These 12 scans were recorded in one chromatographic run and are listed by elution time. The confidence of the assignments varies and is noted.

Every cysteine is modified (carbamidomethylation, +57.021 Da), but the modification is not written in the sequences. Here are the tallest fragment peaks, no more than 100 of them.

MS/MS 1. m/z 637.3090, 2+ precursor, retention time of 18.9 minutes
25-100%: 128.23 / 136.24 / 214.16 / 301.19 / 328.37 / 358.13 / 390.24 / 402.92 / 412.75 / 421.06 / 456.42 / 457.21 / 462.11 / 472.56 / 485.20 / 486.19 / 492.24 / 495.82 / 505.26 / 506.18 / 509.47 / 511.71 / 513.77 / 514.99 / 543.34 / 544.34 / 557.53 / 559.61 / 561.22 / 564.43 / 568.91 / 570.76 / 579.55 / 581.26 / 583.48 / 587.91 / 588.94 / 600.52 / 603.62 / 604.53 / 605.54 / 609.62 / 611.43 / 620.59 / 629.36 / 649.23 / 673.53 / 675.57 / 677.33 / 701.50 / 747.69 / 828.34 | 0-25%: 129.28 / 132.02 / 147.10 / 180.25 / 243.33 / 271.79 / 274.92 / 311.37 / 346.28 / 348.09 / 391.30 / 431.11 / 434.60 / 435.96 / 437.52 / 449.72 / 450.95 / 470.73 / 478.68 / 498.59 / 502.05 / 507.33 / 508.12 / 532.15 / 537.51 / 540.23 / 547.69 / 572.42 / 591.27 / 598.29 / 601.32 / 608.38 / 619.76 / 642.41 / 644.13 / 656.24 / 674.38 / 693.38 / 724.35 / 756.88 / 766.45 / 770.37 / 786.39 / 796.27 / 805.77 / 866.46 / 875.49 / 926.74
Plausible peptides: not identified
Neutral mass: 1272.603 Da

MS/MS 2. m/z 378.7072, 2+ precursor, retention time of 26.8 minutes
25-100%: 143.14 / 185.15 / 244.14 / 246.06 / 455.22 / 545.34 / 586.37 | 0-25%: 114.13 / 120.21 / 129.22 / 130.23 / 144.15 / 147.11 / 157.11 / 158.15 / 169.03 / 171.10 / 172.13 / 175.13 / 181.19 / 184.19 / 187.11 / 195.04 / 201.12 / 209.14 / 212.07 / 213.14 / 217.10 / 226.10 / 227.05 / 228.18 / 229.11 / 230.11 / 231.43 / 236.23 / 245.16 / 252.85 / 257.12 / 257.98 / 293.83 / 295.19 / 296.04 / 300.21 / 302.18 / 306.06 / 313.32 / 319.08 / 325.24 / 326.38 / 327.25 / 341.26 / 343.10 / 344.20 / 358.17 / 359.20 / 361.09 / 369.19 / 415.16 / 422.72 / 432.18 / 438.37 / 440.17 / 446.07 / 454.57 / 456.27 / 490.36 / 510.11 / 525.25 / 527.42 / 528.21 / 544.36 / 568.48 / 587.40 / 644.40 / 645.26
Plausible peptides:
1) GLMPNPK [0.80]
Neutral mass: 755.400 Da
Assigned peaks:
143.14,a2
244.14,y2
455.22,y4
586.37,y5
171.10,b2
456.27,y4 M+1
226.10,y2-18
228.18,y4(2+)
358.17,y3
147.11,y1
587.40,y5 M+1
359.20,y3 M+1
302.18,b3

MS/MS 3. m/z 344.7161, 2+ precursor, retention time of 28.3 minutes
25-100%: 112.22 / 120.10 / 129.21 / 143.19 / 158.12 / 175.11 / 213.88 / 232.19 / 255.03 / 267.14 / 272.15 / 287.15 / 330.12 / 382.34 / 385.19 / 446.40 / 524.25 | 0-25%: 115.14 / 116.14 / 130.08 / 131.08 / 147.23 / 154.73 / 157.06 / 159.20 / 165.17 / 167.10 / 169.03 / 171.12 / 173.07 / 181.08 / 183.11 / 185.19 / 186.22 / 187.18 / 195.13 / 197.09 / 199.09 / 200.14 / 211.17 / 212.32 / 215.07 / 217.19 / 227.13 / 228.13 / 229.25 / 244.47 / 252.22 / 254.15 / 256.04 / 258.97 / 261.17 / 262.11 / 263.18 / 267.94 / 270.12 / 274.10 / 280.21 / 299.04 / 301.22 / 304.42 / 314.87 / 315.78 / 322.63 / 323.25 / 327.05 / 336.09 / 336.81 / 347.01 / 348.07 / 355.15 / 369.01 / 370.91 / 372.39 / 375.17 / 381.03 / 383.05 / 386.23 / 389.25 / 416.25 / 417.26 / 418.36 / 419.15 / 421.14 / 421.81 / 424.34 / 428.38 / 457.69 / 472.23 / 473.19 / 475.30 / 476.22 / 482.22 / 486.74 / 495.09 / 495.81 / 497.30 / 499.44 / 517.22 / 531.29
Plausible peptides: unknown
Neutral mass: 687.418 Da

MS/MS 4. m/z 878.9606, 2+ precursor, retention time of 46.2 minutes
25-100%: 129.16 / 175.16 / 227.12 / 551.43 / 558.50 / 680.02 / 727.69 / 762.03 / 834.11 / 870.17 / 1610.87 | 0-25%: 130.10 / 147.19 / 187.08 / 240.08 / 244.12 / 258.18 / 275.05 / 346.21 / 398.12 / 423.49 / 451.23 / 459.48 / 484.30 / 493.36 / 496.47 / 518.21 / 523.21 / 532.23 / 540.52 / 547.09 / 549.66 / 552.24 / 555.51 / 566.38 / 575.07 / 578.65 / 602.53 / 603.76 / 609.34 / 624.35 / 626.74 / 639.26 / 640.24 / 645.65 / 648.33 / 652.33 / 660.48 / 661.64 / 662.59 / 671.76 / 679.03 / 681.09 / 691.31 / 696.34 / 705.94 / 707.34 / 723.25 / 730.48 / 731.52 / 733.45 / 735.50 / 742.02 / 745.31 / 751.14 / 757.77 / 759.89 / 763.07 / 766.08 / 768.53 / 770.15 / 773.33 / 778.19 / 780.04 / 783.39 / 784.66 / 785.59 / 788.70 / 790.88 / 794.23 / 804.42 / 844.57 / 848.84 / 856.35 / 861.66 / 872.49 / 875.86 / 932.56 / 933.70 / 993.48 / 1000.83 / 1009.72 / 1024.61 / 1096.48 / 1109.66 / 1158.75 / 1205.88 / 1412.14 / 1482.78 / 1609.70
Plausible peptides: no reliable match
Neutral mass: 1755.907 Da

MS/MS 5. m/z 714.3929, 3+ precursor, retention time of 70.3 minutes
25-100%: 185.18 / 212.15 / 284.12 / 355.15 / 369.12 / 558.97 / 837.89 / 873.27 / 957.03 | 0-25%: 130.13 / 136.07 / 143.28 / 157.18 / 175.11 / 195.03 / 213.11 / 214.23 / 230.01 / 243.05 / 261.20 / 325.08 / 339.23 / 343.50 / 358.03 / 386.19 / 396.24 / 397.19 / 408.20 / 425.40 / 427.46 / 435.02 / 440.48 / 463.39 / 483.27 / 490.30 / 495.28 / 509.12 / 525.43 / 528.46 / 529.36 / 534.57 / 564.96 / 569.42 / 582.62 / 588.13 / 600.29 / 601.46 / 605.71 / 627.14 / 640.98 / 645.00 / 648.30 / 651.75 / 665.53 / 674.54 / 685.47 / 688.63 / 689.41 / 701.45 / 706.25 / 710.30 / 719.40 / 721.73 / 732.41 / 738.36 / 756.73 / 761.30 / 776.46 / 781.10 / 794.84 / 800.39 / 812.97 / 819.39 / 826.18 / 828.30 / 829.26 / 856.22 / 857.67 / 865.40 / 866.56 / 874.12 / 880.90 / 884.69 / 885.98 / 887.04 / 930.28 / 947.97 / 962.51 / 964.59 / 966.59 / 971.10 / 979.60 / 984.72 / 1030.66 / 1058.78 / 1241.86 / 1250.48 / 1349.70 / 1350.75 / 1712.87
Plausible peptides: none found
Neutral mass: 2140.157 Da

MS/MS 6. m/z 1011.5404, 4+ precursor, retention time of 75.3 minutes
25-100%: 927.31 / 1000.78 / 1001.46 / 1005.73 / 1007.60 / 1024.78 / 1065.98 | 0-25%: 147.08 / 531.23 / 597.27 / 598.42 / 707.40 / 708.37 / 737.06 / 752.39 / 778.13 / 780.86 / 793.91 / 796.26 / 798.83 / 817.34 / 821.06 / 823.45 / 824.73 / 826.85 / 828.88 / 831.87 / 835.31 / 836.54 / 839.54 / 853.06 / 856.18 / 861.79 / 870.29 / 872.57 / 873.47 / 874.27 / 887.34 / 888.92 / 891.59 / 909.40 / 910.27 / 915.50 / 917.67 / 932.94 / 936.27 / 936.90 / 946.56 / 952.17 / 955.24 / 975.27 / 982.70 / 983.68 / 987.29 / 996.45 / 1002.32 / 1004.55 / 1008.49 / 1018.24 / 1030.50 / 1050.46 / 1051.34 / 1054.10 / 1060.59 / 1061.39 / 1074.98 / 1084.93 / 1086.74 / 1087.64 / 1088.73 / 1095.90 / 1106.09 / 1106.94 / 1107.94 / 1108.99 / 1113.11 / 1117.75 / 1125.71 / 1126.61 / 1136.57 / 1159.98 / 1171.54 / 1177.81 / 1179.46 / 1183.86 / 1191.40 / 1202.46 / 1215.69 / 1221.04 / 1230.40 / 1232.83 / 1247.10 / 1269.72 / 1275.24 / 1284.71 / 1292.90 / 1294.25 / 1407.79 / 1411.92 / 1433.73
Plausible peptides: no reliable match
Neutral mass: 4042.132 Da

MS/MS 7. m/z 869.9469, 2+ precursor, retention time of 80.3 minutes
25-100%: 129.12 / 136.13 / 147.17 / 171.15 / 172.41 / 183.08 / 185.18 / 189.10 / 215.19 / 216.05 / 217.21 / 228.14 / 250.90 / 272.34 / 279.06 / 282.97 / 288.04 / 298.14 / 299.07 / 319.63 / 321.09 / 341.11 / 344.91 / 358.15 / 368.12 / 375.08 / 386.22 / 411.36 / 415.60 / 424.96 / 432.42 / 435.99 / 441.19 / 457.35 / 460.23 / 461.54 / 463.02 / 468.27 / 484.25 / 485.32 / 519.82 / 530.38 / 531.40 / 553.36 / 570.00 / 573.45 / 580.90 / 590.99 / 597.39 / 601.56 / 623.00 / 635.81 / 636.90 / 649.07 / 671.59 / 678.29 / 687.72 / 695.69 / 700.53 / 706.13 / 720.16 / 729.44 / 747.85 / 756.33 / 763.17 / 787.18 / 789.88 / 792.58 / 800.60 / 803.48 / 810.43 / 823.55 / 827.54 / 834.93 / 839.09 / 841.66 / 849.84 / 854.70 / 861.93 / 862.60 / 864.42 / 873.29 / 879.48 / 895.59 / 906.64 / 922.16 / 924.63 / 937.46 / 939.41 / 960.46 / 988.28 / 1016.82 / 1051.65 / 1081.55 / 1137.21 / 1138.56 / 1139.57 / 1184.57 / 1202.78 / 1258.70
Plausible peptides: none found
Neutral mass: 1737.879 Da

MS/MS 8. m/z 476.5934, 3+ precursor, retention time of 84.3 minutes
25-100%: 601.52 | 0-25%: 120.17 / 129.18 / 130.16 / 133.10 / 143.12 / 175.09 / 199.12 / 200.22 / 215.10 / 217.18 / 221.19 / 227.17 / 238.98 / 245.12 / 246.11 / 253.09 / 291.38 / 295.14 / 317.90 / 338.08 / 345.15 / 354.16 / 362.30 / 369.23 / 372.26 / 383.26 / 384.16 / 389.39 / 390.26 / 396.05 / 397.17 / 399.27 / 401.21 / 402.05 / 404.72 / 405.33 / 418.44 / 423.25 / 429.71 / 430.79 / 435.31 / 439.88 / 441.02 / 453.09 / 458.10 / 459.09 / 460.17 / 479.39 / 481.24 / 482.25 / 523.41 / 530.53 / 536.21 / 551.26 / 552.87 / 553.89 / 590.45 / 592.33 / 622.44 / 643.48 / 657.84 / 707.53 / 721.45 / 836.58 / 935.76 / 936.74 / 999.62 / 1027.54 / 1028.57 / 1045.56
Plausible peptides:
1) QPRDGALLHGAHR [0.45]
2) GPDLAAIETTGRAR [0.10]
Another sequence also explains some of the peaks.
Neutral mass: 1426.758 Da
Assigned peaks for the leading candidate:
601.52,y11(2+)
175.09,y1
439.88,y4

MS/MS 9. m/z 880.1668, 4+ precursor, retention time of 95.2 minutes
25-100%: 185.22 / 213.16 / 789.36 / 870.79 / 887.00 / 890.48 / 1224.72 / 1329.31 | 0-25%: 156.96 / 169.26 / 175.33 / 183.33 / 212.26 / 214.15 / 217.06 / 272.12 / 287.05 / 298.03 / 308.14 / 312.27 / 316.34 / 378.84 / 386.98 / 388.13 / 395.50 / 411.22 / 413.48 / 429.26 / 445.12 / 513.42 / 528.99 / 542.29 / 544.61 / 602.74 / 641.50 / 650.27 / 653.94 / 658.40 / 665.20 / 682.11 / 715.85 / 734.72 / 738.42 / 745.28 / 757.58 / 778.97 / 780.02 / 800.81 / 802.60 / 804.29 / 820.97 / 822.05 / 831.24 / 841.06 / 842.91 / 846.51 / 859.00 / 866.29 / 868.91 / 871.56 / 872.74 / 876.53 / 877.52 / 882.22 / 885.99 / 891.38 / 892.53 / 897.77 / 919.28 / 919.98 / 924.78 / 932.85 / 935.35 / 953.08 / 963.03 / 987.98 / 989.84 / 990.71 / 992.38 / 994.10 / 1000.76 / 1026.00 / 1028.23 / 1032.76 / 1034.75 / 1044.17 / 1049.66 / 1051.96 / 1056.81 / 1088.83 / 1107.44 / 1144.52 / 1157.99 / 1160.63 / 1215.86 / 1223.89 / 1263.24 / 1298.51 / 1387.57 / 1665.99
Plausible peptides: no peptide assigned
Neutral mass: 3516.638 Da

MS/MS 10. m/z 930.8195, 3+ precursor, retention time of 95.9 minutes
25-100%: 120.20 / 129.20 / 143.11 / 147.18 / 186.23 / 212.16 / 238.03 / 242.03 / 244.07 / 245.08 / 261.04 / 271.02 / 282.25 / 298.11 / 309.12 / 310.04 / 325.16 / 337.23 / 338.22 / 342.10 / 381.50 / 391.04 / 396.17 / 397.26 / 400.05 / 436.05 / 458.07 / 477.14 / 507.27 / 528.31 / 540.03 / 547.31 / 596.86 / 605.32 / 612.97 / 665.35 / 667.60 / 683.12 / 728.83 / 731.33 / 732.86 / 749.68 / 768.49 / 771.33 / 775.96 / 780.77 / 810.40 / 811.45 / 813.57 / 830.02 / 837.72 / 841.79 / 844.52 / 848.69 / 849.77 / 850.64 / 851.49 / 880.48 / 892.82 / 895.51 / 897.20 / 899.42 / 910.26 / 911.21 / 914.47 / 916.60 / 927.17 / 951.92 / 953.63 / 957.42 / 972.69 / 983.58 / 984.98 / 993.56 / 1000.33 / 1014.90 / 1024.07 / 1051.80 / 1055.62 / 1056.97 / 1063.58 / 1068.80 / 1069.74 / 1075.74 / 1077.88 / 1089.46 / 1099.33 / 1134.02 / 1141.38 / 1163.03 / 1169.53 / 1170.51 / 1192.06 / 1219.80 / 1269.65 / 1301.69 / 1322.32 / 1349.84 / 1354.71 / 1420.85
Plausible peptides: no peptide assigned
Neutral mass: 2789.437 Da

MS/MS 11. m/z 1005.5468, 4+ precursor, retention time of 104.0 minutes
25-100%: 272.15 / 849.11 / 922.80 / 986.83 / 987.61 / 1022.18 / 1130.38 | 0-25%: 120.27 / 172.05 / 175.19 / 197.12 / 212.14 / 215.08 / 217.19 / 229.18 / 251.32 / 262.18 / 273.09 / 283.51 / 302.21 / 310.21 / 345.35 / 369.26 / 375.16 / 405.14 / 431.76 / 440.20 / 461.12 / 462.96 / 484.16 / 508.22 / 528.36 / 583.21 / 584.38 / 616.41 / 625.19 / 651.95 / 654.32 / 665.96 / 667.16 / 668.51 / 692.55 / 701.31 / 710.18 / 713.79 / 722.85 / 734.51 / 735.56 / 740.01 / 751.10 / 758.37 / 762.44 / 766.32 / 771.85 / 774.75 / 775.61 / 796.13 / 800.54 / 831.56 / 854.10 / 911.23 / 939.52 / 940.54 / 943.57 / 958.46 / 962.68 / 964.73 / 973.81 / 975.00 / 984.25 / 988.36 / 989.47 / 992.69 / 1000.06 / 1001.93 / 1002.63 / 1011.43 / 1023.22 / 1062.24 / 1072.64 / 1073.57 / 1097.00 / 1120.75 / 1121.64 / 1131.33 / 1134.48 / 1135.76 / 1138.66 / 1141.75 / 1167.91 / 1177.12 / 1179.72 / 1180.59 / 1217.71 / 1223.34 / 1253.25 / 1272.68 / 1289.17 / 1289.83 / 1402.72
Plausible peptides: none found
Neutral mass: 4018.158 Da

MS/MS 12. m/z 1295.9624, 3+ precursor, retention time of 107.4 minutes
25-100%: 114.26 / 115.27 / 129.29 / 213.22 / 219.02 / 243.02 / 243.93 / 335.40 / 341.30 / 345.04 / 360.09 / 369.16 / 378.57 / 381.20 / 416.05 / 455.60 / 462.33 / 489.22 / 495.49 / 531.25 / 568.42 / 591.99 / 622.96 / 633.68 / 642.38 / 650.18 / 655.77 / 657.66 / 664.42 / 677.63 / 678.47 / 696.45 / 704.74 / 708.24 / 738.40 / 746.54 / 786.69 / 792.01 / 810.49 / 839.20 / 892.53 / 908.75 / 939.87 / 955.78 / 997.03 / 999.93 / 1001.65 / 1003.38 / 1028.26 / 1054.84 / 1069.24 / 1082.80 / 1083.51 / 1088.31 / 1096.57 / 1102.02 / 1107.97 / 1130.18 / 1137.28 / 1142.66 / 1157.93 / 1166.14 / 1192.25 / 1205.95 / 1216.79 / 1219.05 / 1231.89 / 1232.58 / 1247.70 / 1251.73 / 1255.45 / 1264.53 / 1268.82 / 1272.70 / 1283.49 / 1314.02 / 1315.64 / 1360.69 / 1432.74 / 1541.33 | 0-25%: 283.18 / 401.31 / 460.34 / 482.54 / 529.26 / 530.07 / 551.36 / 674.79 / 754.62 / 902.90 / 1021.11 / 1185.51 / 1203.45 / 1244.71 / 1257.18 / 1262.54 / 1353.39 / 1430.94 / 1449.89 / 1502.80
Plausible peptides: unidentified
Neutral mass: 3884.865 Da

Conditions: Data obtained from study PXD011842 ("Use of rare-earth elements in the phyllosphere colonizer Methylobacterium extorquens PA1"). The sample comes from Methylorubrum extorquens PA1. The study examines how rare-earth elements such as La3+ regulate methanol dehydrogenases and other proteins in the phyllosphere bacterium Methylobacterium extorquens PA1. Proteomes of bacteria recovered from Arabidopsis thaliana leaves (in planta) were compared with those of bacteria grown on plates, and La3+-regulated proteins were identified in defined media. The sample: strain: PA1; material: bacterial cells. Protease for the digest: trypsin. Instrument = Orbitrap Fusion; fragmentation = HCD. The fragment scans are low resolution (about ±0.5 m/z).